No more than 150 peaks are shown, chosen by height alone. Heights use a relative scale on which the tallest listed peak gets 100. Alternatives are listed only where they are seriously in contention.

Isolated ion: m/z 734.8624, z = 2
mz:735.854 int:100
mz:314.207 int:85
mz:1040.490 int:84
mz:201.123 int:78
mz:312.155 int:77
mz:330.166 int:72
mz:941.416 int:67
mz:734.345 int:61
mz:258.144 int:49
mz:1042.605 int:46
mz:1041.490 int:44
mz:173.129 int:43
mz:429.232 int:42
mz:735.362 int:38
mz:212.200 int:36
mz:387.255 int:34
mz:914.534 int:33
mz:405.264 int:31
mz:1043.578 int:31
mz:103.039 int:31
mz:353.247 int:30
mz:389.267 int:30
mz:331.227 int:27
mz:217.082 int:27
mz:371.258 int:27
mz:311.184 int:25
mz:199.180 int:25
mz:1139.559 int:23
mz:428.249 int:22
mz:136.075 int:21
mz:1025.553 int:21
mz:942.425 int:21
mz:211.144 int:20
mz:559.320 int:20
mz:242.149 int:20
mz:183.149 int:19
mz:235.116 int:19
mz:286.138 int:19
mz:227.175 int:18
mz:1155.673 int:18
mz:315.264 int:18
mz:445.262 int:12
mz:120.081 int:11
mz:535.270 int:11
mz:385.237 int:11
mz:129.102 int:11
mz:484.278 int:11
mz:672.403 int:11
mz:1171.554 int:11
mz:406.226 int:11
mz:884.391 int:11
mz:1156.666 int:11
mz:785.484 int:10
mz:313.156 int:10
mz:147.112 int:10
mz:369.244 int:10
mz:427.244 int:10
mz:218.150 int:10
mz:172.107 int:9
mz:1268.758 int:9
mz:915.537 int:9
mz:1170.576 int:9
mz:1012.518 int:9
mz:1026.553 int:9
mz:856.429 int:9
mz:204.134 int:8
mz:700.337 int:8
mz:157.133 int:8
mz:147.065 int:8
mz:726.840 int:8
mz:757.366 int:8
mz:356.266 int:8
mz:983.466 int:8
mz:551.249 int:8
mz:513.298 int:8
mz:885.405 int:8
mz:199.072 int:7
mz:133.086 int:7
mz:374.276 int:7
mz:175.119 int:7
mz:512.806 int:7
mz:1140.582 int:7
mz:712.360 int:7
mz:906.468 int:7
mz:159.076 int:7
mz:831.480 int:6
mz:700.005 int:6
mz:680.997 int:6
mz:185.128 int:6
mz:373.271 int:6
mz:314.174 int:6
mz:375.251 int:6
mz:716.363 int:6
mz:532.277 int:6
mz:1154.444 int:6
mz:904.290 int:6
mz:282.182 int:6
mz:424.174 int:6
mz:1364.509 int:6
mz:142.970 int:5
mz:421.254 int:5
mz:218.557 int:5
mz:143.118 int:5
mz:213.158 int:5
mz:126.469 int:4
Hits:
* DTLVVGD(+57.02)DTFTTK, probability 60%
* DTLVVGDD(+57.02)TFTTK, probability 10%
* DTLVVGDDTFTTK(+57.02), probability 5%
Neutral mass: 1467.710 Da
Fragment ions (best match): internal TLV 314.21 | y9 1040.49 | b3-18 312.16 | b3 330.17 | y8 941.42 | y9 iso1 1041.49 | b4 429.23 | b2 217.08 | y10 1139.56 | y8 iso1 942.43 | imm. F 120.08 | y1-18 129.10 | y7 884.39 | b3-18 iso1 313.16 | y1 147.11 | b7 757.37 | b2-18 199.07 | y6 712.36

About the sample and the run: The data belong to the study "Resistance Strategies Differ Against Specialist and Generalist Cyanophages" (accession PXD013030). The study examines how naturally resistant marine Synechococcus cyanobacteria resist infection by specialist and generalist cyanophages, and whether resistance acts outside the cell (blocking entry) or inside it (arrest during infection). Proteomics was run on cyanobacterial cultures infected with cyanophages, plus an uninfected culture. Experimental condition: organism: Synechococcus; treatment: uninfected. Proteolytic enzyme: trypsin. Peptides were fragmented with HCD and the spectra were recorded on Q Exactive.